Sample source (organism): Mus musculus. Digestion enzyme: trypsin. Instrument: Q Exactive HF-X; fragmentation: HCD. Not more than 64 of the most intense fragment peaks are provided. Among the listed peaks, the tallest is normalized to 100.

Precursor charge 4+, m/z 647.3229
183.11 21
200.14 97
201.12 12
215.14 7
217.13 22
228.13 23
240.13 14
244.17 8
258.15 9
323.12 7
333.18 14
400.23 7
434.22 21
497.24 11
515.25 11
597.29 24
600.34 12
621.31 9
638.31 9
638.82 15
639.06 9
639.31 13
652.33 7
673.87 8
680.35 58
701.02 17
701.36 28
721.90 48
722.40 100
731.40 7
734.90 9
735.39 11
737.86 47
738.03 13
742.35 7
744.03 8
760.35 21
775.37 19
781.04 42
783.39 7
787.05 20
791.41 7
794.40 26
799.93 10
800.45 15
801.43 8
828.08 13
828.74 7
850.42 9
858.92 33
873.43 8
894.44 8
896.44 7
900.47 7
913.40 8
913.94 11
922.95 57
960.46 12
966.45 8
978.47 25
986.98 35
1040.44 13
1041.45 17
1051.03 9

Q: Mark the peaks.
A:
m/z 333.18: y3 +GEK
m/z 434.22: y4 +T
m/z 597.29: y5 +Y
m/z 760.35: y6 +Y
m/z 873.43: y7 +L
m/z 960.46: y8 +S
m/z 680.35: y12^2
m/z 737.86: y13^2 +D
m/z 794.40: y14^2 +I
m/z 858.92: y15^2 +E
m/z 894.44: y16^2 +A
m/z 922.95: y17^2 +G
m/z 986.98: y18^2 +Q
m/z 1051.03: y19^2 +K
m/z 701.02: y19^3
m/z 744.03: y20^3 +E
m/z 787.05: y21^3 +E
m/z 228.13: b2 +NL
m/z 258.15: y2-H2O
m/z 850.42: y15-NH3^2
m/z 913.94: y17-H2O^2
m/z 978.47: y18-NH3^2
m/z 200.14: a2
m/z 183.11: int. SL-H2O
m/z 201.12: int. SL
m/z 400.23: int. GRSV
m/z 701.36: y19^3 iso1

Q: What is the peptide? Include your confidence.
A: NLEEKQGAEIDGRSVSLYYTGEK, 0.99

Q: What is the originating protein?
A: Nucleolin (Ncl, P09405), residues 447 to 469.